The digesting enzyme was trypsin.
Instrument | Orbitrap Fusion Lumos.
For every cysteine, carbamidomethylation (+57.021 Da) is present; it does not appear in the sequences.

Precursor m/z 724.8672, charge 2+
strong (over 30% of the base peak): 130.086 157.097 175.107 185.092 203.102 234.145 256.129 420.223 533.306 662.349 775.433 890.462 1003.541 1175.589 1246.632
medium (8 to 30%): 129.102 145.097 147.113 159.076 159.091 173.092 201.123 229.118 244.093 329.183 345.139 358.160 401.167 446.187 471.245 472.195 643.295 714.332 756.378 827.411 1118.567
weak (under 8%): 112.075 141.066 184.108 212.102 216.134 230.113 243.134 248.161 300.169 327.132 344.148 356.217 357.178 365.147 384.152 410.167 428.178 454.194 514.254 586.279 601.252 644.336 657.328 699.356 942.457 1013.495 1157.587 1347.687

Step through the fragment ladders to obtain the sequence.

The precursor's neutral mass is 1447.720 Da, given m/z 724.8672 and charge 2+.

y series, reading in from the C-terminus, initial value water plus a proton (19.018):
y1 147.113: +128.095 = K
y2 234.145: +87.032 = S
y3 420.223: +186.078 = W
y4 533.306: +113.083 = L/I
y5 662.349: +129.043 = E
y6 775.433: +113.084 = L/I
y7 890.462: +115.029 = D
y8 1003.541: +113.079 = L/I
y9 1118.567: +115.026 = D
y10 1175.589: +57.022 = G
y11 1246.632: +71.043 = A
y12 1347.687: +101.055 = T
Taking the last y ion from MH+ leaves 101.04 = T

b ions: N-terminus first, starting mass one proton (1.007):
b2 203.102: +202.095 = possibly A + M, or T + T
b(n) 446.187: +243.085 = possibly D + Q, or E + N, or G + W

The peptide comes out as TTAGDIDIELWSK, calculated mass 1447.719 Da. The mass differences alone cannot distinguish L from I.

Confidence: 0.99
What each peak is:
y(1)-H2O: 129.10
y(1)-NH3: 130.09
internal TA-CO: 145.10
y(1): 147.11
imm(W): 159.09
internal TA: 173.09
a(2): 175.11
b(2)-H2O: 185.09
internal DI-CO: 201.12
b(2): 203.10
internal TAG-H2O: 212.10
y(2)-H2O: 216.13
internal DI: 229.12
internal TAG: 230.11
y(2): 234.15
internal IE: 243.13
internal AGD: 244.09
b(3)-H2O: 256.13
internal LW: 300.17
internal TAGD: 345.14
internal IEL: 356.22
internal AGDI: 357.18
internal DIE: 358.16
internal GDID: 401.17
y(3): 420.22
b(5)-H2O: 428.18
b(5): 446.19
internal IDIE: 471.25
y(4): 533.31
y(5)-H2O: 644.34
y(5): 662.35
y(6): 775.43
y(7): 890.46
y(8): 1003.54
y(9): 1118.57
y(10)-H2O: 1157.59
y(10): 1175.59
y(11): 1246.63
y(12): 1347.69